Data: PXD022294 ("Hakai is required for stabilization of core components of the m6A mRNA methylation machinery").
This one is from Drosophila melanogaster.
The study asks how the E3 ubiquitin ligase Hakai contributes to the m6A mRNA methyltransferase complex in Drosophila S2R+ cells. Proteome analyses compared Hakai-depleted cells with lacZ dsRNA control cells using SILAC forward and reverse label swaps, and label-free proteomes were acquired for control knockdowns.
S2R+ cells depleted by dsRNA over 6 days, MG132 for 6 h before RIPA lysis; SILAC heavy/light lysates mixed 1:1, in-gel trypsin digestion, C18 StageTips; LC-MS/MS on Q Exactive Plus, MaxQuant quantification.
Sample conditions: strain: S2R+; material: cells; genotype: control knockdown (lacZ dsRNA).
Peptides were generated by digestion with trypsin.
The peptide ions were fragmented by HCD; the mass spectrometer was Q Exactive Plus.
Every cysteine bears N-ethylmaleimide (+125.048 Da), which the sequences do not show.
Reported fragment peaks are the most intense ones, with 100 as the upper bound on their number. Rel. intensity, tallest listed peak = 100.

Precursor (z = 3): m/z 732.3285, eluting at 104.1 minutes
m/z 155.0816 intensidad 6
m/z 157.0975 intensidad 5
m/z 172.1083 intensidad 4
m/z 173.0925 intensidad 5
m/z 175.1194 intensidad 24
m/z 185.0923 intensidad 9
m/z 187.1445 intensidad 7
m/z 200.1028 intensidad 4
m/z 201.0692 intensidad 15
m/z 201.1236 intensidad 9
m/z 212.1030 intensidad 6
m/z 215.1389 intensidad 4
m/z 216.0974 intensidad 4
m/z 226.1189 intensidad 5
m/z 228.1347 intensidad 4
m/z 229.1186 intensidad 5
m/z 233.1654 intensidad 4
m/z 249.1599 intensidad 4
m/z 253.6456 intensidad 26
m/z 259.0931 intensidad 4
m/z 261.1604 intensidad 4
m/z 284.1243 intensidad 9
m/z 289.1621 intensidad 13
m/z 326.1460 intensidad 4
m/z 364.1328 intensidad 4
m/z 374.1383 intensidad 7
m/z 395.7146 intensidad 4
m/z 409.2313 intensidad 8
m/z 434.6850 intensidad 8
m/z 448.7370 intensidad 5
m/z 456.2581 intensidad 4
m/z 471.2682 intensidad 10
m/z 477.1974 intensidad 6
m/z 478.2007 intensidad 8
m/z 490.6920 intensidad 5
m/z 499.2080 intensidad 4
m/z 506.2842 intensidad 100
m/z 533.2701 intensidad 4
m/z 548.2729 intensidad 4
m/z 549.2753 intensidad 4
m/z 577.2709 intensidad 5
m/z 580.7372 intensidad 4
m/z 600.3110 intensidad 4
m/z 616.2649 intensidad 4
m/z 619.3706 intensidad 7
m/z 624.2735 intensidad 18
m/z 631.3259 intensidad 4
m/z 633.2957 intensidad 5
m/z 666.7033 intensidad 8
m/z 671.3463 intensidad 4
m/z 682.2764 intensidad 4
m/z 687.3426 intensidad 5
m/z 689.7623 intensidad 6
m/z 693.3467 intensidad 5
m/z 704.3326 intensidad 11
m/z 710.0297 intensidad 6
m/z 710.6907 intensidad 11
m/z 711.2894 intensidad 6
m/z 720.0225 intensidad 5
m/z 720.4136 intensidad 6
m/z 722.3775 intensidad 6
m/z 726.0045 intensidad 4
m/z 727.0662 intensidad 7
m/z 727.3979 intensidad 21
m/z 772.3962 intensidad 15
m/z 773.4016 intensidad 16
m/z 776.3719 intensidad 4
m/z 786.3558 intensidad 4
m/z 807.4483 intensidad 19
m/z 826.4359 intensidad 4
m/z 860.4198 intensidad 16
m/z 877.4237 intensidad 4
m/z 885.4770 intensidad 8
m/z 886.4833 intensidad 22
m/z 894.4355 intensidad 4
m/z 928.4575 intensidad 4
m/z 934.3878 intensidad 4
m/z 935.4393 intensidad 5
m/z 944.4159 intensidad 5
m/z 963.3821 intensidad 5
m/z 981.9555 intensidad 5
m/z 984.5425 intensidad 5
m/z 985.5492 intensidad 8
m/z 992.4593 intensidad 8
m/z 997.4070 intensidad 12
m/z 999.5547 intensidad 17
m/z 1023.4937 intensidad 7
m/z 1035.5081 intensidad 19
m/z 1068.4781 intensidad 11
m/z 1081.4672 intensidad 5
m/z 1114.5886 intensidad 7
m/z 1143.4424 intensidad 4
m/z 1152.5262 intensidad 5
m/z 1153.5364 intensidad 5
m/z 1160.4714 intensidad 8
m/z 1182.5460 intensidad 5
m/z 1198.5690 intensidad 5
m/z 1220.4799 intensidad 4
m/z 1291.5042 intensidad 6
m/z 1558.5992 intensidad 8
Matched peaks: 506.2842 -> y4; 253.6456 -> y4^2; 175.1194 -> y1; 807.4483 -> y7; 1035.5081 -> y8; 624.2735 -> b6; 997.4070 -> b9; 185.0923 -> b2; 409.2313 -> y3; 1160.4714 -> b10; 1558.5992 -> b13-H2O; 619.3706 -> y5; 374.1383 -> internal-PM(+15.99)E; 720.4136 -> y6; 1198.5690 -> y9; 157.0975 -> a2; 1143.4424 -> b10-NH3; 786.3558 -> y12^2; 395.7146 -> y7-NH3^2; 326.1460 -> internal-NPN
ID: SPNPNNPM(+15.99)EYCSTIPPHR
Posterior probability: 99%
Close rivals: nothing close
Elemental formula: C93H139N27O31S2; Calculated monoisotopic mass: 2193.9572 Da; Precursor error: +3.0 ppm; Cleavages seen: 10 of 17; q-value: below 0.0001; Organism: Drosophila melanogaster; Measured neutral mass: 2193.964 Da
Probably co-isolated: FAEEVITAEPAQR, 2+, precursor 730.87. Ions: 471.2682 -> y4; 477.1974 -> b4; 600.3110 -> y5; 671.3463 -> y6; 772.3962 -> y7; 885.4770 -> y8; 984.5425 -> y9